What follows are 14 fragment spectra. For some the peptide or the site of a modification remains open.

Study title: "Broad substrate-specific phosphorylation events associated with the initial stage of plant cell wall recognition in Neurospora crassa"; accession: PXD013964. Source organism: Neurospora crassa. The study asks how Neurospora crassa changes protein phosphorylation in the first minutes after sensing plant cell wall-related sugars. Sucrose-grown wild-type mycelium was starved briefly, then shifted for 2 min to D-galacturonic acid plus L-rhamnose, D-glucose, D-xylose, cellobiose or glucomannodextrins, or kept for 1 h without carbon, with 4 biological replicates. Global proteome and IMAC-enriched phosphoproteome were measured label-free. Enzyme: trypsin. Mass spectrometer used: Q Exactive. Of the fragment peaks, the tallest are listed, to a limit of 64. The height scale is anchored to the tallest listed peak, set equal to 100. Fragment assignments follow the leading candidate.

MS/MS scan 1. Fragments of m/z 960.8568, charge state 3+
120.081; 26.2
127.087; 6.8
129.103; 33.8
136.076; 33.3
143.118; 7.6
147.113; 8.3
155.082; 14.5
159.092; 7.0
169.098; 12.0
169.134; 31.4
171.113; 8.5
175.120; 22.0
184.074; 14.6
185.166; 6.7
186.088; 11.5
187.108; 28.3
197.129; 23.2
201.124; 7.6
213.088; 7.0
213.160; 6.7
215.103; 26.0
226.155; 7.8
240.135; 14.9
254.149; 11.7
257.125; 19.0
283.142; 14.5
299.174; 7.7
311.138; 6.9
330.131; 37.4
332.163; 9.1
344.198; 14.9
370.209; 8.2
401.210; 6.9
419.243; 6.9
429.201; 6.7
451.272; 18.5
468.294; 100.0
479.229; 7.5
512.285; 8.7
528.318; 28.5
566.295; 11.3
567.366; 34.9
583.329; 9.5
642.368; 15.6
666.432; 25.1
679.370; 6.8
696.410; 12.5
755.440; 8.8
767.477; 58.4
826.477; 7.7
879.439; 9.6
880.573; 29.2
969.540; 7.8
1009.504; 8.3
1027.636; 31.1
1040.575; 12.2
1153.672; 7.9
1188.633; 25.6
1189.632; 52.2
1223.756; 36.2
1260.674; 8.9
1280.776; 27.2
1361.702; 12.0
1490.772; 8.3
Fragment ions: no assignments
Best hit: none found

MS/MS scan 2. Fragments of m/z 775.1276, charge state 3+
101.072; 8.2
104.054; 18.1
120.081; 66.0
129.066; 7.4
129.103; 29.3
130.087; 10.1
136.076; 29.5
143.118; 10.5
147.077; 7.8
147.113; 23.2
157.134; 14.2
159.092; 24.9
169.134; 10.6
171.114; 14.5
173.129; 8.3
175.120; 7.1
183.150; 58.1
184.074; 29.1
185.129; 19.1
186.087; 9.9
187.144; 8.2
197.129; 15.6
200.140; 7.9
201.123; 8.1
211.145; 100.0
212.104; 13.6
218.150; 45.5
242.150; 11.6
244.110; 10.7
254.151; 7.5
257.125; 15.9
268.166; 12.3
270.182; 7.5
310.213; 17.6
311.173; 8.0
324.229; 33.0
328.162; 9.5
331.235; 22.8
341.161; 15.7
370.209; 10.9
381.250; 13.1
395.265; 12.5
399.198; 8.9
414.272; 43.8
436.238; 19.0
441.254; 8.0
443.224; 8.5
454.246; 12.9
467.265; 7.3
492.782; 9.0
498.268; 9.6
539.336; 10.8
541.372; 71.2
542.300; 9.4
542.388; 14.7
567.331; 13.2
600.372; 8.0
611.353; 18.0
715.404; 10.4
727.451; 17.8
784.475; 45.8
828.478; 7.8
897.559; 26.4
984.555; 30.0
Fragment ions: no assignments
Best hit: no confident match

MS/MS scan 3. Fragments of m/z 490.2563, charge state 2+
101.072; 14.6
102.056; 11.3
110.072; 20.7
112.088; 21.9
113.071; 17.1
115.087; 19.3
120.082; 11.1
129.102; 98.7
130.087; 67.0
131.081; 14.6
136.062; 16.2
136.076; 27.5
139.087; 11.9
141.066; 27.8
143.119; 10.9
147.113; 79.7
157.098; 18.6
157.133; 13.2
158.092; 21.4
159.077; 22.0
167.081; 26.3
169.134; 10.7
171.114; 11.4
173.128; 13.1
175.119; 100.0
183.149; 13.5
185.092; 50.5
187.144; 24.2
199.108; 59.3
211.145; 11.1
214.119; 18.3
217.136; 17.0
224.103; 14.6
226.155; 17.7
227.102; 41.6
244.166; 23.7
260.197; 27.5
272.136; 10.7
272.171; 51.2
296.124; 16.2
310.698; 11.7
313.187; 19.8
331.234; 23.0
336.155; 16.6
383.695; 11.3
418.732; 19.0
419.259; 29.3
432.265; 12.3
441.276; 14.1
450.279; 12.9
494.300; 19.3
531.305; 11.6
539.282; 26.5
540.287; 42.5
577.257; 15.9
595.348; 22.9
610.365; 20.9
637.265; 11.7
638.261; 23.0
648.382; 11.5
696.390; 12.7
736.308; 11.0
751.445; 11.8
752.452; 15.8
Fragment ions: no assignments
Best hit: unknown

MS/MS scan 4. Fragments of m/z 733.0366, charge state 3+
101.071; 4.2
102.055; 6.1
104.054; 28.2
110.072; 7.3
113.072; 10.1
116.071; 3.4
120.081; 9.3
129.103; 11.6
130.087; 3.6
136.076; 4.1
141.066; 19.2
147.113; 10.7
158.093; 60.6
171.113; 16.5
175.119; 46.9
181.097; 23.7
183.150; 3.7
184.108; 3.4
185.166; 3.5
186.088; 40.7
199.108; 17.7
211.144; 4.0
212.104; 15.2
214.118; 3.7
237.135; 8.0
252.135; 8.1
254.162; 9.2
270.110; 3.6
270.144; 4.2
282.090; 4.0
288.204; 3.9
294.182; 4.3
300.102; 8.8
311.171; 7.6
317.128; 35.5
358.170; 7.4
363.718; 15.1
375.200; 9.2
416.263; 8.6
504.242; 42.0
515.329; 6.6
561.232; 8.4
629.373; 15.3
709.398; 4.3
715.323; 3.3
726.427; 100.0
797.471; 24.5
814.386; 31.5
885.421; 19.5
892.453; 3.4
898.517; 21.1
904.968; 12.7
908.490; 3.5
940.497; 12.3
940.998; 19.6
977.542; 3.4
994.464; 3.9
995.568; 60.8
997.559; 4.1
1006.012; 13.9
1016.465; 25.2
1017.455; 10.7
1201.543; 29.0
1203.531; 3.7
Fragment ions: no assignments
Best hit: unknown

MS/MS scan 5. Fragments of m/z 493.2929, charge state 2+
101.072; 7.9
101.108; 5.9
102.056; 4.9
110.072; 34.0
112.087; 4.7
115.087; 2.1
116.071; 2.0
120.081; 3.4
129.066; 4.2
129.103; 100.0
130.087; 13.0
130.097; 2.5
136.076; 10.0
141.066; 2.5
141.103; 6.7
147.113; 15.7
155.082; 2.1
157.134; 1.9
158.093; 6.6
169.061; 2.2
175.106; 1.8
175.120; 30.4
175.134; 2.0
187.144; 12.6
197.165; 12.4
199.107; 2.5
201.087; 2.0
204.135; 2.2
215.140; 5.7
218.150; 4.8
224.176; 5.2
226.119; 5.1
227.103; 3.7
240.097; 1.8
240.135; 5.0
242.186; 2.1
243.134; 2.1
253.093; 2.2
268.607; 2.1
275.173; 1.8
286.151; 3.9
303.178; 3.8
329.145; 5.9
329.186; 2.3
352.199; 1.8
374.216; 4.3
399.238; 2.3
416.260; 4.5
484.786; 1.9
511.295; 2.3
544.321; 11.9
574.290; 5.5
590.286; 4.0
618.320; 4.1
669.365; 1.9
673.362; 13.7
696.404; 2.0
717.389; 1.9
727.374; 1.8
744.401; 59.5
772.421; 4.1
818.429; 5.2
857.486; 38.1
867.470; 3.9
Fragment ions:
y1 +R: 175.120
y2 +Q: 303.178
y3 +L: 416.260
y4 +Q: 544.321
y5 +E: 673.362
y6 +A: 744.401
y7 +L: 857.486
b2 +KL: 242.186
y1-NH3: 158.093
y2-NH3: 286.151
y3-NH3: 399.238
y6-NH3: 727.374
b2-H2O: 224.176
a1: 101.108
precursor-NH3++: 484.786
int AEQ: 329.145
Q immonium: 101.072
E immonium: 102.056
R-NH3 immonium: 112.087
Best hit: KLAEQLQR
Certainty: 99%
Other contenders: none in contention

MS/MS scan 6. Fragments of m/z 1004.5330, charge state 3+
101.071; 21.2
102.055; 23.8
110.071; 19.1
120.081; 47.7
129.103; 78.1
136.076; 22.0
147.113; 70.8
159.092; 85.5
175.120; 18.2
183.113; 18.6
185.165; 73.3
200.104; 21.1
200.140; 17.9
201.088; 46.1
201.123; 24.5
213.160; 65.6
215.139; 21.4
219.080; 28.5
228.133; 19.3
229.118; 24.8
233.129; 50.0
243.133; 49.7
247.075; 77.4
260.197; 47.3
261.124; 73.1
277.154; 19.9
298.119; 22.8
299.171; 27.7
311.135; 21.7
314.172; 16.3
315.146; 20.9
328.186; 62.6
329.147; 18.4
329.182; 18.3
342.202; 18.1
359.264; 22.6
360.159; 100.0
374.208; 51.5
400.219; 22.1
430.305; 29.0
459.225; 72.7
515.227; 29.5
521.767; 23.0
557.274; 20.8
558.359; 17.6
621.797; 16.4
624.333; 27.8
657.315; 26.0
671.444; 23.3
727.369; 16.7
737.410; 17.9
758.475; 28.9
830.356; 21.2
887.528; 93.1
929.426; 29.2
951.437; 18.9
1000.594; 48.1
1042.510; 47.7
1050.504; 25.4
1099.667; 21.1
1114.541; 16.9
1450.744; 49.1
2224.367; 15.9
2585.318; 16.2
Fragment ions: no assignments
Best hit: not identified

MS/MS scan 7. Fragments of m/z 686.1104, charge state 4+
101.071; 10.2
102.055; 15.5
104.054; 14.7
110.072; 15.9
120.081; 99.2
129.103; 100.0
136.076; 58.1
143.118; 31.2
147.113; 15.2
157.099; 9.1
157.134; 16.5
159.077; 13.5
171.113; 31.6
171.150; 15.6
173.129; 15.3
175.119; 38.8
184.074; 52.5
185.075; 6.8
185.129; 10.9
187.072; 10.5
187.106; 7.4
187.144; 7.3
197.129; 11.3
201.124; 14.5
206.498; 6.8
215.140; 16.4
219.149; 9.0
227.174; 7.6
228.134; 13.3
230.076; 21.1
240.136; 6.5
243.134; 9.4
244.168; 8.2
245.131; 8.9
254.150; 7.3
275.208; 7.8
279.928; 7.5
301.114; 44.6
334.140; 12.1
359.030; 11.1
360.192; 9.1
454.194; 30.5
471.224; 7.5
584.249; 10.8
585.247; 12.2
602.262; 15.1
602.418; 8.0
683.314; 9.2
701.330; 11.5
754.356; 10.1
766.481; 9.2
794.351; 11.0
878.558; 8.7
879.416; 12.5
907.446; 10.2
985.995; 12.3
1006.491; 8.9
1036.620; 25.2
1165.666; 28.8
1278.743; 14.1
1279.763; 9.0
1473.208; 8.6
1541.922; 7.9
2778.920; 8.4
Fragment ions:
y1 +K: 147.113
y2 +K: 275.208
y5 +TLL: 602.418
y7 +IY: 878.558
y9 +SA: 1036.620
y10 +E: 1165.666
y11 +L: 1278.743
b5: 471.224
b6 +M: 602.262
b7 +V: 701.330
y1-H2O: 129.103
b5-NH3: 454.194
b6-H2O: 584.249
b7-H2O: 683.314
b8-H2O: 754.356
a1: 101.071
int NDA: 301.114
int DAF: 334.140
E immonium: 102.055
M immonium: 104.054
F immonium: 120.081
Y immonium: 136.076
Best hit: QEGVGMVAINDAFMLESAIYTLLKK
Certainty: 90%
Other contenders: none in contention

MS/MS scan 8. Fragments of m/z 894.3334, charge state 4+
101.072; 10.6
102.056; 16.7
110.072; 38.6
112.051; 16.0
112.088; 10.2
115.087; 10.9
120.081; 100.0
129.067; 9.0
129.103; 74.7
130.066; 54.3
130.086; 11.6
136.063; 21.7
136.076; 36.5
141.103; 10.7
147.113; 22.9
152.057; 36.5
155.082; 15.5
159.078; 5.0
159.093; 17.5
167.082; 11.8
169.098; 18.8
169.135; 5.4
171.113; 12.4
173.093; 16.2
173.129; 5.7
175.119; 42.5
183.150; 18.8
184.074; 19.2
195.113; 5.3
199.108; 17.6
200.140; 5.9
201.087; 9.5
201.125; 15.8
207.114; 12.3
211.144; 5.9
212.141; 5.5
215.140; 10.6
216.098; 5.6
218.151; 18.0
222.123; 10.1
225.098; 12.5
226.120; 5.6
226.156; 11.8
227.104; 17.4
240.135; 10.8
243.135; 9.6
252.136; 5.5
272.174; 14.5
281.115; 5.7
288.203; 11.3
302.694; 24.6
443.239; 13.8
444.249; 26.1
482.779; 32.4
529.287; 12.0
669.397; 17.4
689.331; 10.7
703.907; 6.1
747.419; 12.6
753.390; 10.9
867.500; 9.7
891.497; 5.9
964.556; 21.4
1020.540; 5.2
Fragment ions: no assignments
Best hit: not identified

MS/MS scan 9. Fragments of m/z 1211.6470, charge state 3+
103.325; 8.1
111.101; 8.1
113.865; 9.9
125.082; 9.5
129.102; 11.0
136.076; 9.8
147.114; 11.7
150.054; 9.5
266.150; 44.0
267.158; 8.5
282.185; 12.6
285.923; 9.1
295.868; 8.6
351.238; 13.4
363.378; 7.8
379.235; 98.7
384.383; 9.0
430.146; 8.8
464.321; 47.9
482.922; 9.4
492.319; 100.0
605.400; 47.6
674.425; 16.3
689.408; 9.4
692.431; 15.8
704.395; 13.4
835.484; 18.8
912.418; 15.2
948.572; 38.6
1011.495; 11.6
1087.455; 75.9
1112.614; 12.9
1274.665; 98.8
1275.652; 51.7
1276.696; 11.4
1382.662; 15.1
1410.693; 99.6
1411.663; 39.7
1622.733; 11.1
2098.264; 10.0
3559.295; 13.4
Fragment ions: no assignments
Best hit: no reliable match

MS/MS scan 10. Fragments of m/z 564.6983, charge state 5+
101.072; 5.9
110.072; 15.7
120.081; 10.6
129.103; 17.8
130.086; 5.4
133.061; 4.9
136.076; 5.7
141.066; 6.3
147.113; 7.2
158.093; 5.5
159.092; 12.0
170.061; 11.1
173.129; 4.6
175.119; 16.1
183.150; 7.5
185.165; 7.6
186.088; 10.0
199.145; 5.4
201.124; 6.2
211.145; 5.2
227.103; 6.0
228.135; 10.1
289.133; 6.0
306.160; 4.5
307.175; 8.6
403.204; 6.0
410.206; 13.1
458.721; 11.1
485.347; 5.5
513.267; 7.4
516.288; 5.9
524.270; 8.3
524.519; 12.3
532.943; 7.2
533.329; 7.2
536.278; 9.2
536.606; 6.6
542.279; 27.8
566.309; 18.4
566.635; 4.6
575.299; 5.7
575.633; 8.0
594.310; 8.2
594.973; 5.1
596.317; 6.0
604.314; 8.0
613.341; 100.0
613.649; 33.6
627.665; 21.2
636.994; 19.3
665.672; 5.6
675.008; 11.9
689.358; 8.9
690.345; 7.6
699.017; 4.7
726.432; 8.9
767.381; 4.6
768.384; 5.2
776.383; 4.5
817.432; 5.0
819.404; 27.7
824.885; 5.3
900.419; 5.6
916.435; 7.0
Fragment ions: no assignments
Best hit: unidentified

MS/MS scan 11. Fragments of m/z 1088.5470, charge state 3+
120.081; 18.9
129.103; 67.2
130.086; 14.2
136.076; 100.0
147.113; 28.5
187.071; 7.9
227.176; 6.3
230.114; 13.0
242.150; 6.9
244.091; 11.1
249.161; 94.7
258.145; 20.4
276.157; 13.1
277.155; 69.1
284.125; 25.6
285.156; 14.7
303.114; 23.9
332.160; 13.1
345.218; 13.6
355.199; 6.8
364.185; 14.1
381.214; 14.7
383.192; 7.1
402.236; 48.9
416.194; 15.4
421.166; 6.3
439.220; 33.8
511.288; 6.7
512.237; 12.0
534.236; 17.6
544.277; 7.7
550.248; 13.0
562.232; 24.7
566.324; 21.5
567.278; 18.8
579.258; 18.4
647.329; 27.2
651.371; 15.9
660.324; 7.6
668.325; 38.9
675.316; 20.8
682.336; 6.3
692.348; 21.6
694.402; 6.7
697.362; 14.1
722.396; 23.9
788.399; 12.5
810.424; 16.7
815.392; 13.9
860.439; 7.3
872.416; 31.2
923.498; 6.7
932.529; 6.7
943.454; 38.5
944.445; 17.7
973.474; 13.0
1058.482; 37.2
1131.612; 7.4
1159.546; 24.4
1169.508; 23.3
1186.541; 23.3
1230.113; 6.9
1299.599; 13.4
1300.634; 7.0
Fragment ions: no assignments
Best hit: none found

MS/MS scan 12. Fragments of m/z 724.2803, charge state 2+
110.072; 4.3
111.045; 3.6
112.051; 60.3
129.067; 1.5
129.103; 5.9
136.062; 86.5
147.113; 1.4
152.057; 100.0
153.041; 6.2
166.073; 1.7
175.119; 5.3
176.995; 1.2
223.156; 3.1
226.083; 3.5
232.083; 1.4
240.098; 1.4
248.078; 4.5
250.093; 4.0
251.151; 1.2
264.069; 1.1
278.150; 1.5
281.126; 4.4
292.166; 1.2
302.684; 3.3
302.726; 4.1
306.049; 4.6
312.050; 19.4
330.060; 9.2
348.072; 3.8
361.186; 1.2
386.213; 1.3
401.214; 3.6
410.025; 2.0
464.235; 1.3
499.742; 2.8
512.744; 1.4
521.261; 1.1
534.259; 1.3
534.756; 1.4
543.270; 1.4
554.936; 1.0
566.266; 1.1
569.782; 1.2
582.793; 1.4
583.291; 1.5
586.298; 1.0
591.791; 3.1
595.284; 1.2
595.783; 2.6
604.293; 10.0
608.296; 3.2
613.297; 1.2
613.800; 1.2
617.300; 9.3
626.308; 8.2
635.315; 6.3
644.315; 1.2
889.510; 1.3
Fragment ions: no assignments
Best hit: no confident match

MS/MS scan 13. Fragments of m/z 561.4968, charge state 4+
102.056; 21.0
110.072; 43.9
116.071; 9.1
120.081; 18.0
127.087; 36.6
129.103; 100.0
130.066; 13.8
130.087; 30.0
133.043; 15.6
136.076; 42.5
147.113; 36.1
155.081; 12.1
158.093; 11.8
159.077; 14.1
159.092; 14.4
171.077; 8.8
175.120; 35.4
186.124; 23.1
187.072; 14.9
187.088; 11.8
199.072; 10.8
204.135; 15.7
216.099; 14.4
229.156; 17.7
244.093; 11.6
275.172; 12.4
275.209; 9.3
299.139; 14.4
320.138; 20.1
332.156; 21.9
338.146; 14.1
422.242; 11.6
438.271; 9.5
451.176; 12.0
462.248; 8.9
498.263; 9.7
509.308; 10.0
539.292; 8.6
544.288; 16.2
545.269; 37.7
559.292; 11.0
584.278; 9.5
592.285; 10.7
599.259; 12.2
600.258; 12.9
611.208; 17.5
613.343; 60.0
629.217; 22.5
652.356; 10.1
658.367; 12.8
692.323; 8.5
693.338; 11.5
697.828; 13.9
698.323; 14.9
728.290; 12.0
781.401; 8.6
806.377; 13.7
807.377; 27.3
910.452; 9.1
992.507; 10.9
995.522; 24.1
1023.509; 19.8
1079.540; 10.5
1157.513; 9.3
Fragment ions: no assignments
Best hit: unidentified

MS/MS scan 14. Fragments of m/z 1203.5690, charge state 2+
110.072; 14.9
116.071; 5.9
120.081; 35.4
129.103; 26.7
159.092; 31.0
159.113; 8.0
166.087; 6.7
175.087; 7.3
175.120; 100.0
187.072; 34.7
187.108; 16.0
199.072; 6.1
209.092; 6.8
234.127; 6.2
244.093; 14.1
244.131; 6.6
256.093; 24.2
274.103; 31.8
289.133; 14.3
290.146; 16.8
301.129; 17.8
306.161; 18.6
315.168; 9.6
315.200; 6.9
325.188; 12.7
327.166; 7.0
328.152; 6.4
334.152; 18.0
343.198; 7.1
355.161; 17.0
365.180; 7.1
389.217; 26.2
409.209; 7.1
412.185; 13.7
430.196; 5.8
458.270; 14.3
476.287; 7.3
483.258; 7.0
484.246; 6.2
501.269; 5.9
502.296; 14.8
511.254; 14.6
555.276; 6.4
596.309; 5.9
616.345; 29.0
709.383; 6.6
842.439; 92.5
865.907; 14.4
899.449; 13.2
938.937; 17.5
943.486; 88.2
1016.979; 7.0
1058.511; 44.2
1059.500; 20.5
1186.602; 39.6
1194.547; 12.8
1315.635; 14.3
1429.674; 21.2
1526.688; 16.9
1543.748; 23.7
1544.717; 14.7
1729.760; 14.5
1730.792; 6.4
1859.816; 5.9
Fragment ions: no assignments
Best hit: no confident match